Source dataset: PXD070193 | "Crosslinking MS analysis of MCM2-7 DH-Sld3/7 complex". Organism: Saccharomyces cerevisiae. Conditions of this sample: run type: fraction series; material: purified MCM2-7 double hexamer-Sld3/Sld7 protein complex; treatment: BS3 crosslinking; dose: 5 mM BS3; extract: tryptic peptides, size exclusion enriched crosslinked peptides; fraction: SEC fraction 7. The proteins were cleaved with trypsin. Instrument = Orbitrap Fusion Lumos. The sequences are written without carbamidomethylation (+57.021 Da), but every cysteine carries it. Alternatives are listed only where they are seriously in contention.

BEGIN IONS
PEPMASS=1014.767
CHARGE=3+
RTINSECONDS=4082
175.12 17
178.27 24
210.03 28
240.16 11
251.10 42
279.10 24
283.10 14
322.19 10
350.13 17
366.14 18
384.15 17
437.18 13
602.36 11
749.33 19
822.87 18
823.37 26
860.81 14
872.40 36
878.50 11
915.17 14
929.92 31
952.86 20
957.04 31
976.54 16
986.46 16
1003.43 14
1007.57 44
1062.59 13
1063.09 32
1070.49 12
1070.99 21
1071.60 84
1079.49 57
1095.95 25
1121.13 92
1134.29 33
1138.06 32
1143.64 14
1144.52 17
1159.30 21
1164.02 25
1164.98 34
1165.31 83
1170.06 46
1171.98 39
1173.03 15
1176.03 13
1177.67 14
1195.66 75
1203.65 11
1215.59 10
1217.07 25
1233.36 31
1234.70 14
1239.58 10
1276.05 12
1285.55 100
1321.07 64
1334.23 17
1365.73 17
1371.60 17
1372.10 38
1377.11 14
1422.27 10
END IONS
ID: EGNTAN(-nh3)EGEEGLDVFSWTEEEEREFR
Match probability: 25%
Runners-up: another sequence or form (prob. 75%)
Precursor neutral mass: 3041.279 Da
Matched peaks: 175.12 y1, 283.10 b3-H2O, 322.19 y2, 384.15 b4-H2O, 749.33 y11++, 822.87 y12++, 823.37 y12++ iso1, 872.40 y13++, 929.92 y14++, 986.46 y15++, 1070.49 y17-H2O++, 1070.99 y17-NH3++, 1079.49 y17++, 1164.02 y19-NH3++, 1285.55 y21++, 1321.07 y22++, 1371.60 y23++, 1372.10 y23++ iso1